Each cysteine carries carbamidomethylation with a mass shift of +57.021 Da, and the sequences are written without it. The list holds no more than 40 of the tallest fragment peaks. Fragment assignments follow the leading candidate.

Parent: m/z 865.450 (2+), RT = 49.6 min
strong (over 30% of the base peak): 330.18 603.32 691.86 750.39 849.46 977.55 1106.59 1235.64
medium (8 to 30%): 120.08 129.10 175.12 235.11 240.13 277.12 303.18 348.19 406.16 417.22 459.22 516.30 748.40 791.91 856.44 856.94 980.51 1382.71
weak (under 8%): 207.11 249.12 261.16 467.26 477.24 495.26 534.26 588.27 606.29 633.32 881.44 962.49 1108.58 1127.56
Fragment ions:
m/z 175.12: y1 +R
m/z 303.18: y3 +GA
m/z 417.22: y4 +N
m/z 603.32: y6 +SV
m/z 750.39: y7 +F
m/z 849.46: y8 +V
m/z 977.55: y9 +K
m/z 1106.59: y10 +E
m/z 1235.64: y11 +E
m/z 1382.71: y12 +F
m/z 691.86: y12 2+
m/z 748.40: y13 2+ +I
m/z 791.91: y14 2+ +S
m/z 235.11: b2 +FS
m/z 348.19: b3 +I
m/z 495.26: b4 +F
m/z 881.44: b7 +EEK
m/z 980.51: b8 +V
m/z 330.18: b3-H2O
m/z 606.29: b5-H2O
m/z 962.49: b8-H2O
m/z 207.11: a2
m/z 467.26: a4
m/z 856.44: p-H2O 2+
m/z 856.94: p-NH3 2+
m/z 249.12: int. FE-CO
m/z 261.16: int. IF
m/z 277.12: int. FE
m/z 406.16: int. FEE
m/z 534.26: int. FEEK
m/z 120.08: Imm-F
Likeliest peptide: FSIFEEKVFSVNGAR
Probability correct: 99%
Modified residues: none | Molecular formula: C80H120N20O23 | Bonds covered: 12 of 14 | From protein: RWD domain-containing protein 2B (RWDD2B, P57060) | Taxon: Homo sapiens | Observed mass: 1728.885 Da | Order taken from the database: S10-V11, G13-A14

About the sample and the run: organism=Homo sapiens. The peptides come from proteins digested with trypsin. These are HCD spectra.